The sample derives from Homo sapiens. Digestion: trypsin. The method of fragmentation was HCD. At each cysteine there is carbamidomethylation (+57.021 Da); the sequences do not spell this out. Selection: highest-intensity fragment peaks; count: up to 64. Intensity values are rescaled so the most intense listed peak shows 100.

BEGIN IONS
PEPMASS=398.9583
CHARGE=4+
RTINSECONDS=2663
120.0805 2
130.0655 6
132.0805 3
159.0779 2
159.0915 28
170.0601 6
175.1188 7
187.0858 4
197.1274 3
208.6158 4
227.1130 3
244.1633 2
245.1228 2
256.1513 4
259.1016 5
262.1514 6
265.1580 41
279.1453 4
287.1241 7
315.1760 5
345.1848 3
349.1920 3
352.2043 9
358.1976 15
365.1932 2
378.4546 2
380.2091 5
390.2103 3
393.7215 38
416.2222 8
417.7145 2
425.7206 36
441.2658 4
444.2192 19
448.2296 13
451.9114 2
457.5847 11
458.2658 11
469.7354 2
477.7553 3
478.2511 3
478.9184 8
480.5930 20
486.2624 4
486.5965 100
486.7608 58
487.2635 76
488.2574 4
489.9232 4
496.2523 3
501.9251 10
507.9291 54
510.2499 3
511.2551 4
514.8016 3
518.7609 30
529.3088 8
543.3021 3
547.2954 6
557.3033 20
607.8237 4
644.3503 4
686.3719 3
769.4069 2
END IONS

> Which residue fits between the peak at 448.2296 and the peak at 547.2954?
The peaks are 99.0658 apart, matching valine (V) with residue mass 99.0684.

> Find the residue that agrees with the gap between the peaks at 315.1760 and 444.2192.
The two peaks differ by 129.0432; this matches glutamate (E), residue mass 129.0426.

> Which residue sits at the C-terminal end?
The residue is arginine (R).

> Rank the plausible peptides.
ASRELWM(+15.99)RVWSR (confidence 0.99)

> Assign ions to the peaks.
b2	159.0779
immonium W	159.0915
y1	175.1188
y2-NH3	245.1228
y2	262.1514
b3	315.1760
y5 2+	352.2043
y6-CH4SO 2+	393.7215
a4	416.2222
y6 2+	425.7206
b4	444.2192
y3	448.2296
y10 3+	478.9184
y7-CH4SO 2+	486.7608
y11 3+	507.9291
y7-NH3 2+	510.2499
y7 2+	518.7609
a5	529.3088
y4	547.2954
b5	557.3033
y5-NH3	686.3719

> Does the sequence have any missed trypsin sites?
Yes; the enzyme missed 2, after R3 and R8.

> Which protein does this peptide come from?
Glutathione S-transferase kappa 1 (GSTK1, Q9Y2Q3), residues 117 to 128.